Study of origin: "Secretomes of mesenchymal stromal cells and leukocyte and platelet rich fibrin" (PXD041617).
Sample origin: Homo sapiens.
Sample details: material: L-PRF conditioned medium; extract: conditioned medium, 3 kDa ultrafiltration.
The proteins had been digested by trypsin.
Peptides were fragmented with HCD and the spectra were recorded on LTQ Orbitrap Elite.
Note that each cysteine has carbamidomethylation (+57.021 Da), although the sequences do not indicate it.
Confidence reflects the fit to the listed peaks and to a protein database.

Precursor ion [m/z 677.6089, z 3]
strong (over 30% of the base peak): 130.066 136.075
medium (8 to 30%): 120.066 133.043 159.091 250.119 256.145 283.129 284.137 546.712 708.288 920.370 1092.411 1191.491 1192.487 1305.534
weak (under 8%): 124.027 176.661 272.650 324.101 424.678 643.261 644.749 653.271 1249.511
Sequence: NYCRNPDGDVGGPWCYT
Match confidence: 0.90
Mods: only the fixed ones; Explained intensity: 76%; Bonds covered: 7 of 16; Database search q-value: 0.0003; Protein: Plasminogen (PLG, P00747); Residues the ladder does not order: N1-N5, P6-D7, G8-D9, P13-C15
Annotation: y1 +T at 120.066; y2 +Y at 283.129; b5 at 708.288; b7 +PD at 920.370; b9 +GD at 1092.411; b9++ at 546.712; b10 +V at 1191.491; b12 +GG at 1305.534; b12++ at 653.271; b12-NH3++ at 644.749; a2 at 250.119; internal-YC at 324.101; imm C(cam) at 133.043; imm Y at 136.075; imm W at 159.091; b10 isotope at 1192.487